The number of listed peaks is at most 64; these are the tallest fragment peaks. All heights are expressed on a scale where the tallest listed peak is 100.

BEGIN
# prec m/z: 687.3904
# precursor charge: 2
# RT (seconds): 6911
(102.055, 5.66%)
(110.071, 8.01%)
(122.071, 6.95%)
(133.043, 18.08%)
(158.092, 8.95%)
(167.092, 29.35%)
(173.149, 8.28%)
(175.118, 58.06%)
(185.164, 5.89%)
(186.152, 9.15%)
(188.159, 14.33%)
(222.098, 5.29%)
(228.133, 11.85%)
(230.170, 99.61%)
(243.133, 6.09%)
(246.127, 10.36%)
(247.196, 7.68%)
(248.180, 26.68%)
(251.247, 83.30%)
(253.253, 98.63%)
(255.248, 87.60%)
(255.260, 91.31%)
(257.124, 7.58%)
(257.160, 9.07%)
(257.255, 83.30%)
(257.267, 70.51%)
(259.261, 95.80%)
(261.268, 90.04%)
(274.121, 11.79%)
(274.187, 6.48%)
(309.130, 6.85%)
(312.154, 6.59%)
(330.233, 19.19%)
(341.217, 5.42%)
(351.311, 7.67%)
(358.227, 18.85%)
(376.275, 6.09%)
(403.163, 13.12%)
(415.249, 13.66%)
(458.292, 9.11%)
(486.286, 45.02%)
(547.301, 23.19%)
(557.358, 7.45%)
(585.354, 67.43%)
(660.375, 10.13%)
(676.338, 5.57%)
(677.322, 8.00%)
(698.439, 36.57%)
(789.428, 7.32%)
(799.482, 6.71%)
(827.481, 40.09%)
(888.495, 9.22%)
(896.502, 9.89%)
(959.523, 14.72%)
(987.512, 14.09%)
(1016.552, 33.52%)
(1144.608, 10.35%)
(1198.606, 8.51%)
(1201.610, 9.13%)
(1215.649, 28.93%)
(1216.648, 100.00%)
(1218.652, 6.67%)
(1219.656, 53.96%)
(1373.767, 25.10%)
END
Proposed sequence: (tmt)-QGAVLEC(cam)LVR [high]
PTMs: a TMT 6/10/11-plex tag on the N-terminus and carbamidomethylation on C7
Formula: C56[13C]4H105N16[15N]O17S
Monoisotopic mass: 1372.7700 Da
Mass error: -2.7 ppm
Explained intensity: 36%
Bonds covered: 9 of 9
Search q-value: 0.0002
Protein's organism: Mytilus galloprovincialis
Labelled peaks: 230.170: whole tag, 585.354: b_4, 175.118: y_1, 486.286: b_3, 827.481: b_6, 698.439: b_5, 1016.552: y_9, 1373.767: p, 547.301: y_4, 330.233: a_1, 358.227: b_1, 133.043: imm C(cam), 959.523: y_8, 987.512: b_7, 415.249: b_2, 403.163: LEC(cam) internal, 228.133: GAV internal, 888.495: y_7, 458.292: a_3, 257.160: y_2-NH3, 158.092: y_1-NH3, 557.358: a_4, 789.428: y_6, 799.482: a_6, 274.187: y_2, 102.055: imm E, 676.338: y_5, 341.217: GAVL internal

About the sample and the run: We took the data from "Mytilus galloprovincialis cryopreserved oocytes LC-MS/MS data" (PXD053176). The material is from Mytilus galloprovincialis. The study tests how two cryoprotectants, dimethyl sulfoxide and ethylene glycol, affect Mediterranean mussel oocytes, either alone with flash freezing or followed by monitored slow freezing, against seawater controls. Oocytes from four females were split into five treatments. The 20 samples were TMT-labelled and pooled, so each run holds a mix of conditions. The peptides result from digestion with trypsin. Instrument: LTQ Orbitrap Elite.